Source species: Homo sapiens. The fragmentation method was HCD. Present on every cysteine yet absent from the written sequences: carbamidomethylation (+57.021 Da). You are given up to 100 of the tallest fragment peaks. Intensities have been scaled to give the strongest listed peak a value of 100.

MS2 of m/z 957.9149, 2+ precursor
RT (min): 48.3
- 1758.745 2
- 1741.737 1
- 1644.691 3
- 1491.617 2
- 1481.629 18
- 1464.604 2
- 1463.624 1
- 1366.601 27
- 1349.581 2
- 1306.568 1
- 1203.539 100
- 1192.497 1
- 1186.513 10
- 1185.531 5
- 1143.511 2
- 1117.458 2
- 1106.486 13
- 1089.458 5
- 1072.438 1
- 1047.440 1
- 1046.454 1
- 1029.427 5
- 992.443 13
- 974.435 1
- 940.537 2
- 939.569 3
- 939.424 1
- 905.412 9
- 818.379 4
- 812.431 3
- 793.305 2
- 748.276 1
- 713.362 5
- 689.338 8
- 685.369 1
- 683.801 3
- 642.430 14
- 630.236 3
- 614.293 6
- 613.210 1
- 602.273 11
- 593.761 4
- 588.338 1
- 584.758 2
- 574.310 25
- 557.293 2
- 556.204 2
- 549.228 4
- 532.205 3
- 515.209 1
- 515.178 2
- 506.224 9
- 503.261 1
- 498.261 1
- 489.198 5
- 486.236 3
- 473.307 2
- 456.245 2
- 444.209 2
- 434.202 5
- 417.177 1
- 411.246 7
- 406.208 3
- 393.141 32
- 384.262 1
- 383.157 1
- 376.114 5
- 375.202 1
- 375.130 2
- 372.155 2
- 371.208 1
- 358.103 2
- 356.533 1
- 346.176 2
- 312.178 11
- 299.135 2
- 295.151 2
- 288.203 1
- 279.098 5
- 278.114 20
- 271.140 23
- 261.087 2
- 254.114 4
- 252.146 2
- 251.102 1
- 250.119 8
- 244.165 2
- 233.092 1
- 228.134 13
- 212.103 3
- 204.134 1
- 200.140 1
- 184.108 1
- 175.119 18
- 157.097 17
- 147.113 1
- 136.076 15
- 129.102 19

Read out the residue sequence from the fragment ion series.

The precursor, m/z 957.9149 with charge state 2+, has neutral mass 1913.815 Da.

Take water plus a proton (19.018) as the start and read the y series from the C-terminus:
y1 175.119: +156.101 = R
y2 312.178: +137.059 = H
y3 411.246: +99.068 = V
y4 574.310: +163.064 = Y
y5 689.338: +115.028 = D
y6 818.379: +129.041 = E
y7 905.412: +87.033 = S
y8 992.443: +87.031 = S
y9 1106.486: +114.043 = N
y10 1203.539: +97.053 = P
y11 1366.601: +163.062 = Y
y12 1481.629: +115.028 = D
y13 1644.691: +163.062 = Y
y14 1758.745: +114.054 = N
From the last y ion to the whole peptide (MH+): 156.08 = a mass that would fit G + V

b series, read from the N-terminus, beginning at a proton (1.007):
b? 157.097: +156.090 = a mass that would fit R, or G + V
b? 271.140: +114.043 = N
b? 434.202: +163.062 = Y
b? 549.228: +115.026 = D

Reading, N- to C-terminus: <156.090>NYDYPNSSEDYVHR (unresolved stretches are given as masses).

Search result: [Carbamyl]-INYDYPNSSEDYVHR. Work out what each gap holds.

Gap 156.090 -> [Carbamyl]-I (156.090)
Whole peptide: calculated 1913.818 Da, measured 1913.815.

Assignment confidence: near certain
Identified fragments: 1203.539 y10 | 393.141 internal NYD | 1366.601 y11 | 574.310 y4 | 271.140 b2 | 278.114 internal NY | 129.102 a1 | 175.119 y1 | 1481.629 y12 | 157.097 b1 | 136.076 imm(Y) | 1106.486 y9 | 992.443 y8 | 602.273 y10^2 | 312.178 y2 | 1186.513 y10-NH3 | 905.412 y7 | 250.119 internal NY-CO | 689.338 y5 | 411.246 y3 | 279.098 internal YD | 1089.458 y9-NH3 | 1185.531 y10-H2O | 434.202 b3 | 254.114 b2-NH3 | 549.228 b4 | 593.761 y10-NH3^2 | 818.379 y6 | 406.208 a3 | 1644.691 y13 | 630.236 internal PNSSED | 683.801 y11^2 | 212.103 internal PN | 532.205 b4-NH3 | 1349.581 y11-NH3 | 556.204 internal NYDY | 299.135 internal PNS | 1758.745 y14 | 1464.604 y12-NH3 | 295.151 y2-NH3 | 444.209 y7-H2O^2 | 974.435 y8-H2O | 417.177 b3-NH3 | 251.102 internal YD-CO | 1463.624 y12-H2O | 184.108 internal PN-CO | 515.209 internal PNSSE